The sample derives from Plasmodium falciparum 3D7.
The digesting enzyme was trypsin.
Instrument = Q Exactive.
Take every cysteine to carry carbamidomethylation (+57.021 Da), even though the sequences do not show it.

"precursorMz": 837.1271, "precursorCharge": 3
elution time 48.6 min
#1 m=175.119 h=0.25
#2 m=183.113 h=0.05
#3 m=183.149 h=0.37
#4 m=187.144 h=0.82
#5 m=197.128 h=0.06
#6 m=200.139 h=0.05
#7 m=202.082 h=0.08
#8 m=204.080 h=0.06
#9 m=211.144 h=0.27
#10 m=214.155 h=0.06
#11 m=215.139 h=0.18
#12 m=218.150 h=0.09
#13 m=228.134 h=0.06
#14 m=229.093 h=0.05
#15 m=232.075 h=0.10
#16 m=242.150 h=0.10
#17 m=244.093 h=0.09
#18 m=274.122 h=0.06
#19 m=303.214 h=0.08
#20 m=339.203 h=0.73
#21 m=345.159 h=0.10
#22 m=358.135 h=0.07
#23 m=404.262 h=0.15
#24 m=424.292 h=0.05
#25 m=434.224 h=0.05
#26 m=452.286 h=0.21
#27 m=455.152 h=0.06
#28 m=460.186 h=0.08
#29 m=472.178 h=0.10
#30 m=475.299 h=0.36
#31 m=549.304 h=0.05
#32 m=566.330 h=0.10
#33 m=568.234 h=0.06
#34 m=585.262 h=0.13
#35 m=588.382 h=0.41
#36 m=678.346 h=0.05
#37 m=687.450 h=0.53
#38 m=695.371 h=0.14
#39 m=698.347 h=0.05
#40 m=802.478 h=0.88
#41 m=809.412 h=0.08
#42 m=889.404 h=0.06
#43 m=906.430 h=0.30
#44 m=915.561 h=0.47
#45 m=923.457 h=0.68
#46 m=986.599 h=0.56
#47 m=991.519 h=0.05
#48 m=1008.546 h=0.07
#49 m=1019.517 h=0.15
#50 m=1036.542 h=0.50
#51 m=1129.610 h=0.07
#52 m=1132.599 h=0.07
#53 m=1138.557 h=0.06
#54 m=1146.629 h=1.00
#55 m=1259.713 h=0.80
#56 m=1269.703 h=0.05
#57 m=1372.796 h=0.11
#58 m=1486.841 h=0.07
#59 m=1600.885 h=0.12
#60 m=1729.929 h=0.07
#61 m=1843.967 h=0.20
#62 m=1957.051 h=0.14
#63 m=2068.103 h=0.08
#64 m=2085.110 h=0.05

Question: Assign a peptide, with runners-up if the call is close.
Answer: TIPLQINENNILCAIDVLATKR - 99%

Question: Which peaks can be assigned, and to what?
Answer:
175.119  y1
303.214  y2
404.262  y3
475.299  y4
588.382  y5
687.450  y6
802.478  y7
915.561  y8
986.599  y9
1146.629  y10
1259.713  y11
1372.796  y12
1486.841  y13
1600.885  y14
1729.929  y15
1843.967  y16
1957.051  y17
2085.110  y18
215.139  b2
1129.610  y10-NH3
197.128  b2-H2O
187.144  a2
183.149  int(IP-CO)
200.139  int(IN-CO)
204.080  int(CA-CO)
211.144  int(IP)
214.155  int(LQ-CO)
228.134  int(IN)
229.093  int(NN)
232.075  int(CA)
242.150  int(LQ)
244.093  int(NE)
274.122  int(LC)
339.203  int(PLQ)
345.159  int(LCA)
358.135  int(NEN)
452.286  int(IPLQ)
460.186  int(CAID)
472.178  int(NENN)
566.330  int(PLQIN)
695.371  int(PLQINE)

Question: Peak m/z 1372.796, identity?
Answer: m/z 1372.796 is labelled y12, which refers to the last 12 residues (ILCAIDVLATKR), charge 1+.

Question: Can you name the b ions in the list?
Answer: b2.

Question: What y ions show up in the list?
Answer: y1, y2, y3, y4, y5, y6, y7, y8, y9, y10, y11, y12, y13, y14, y15, y16, y17 and y18.

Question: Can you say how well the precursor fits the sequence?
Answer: Referenced to the computed m/z of 837.1317, the error is -5.5 ppm.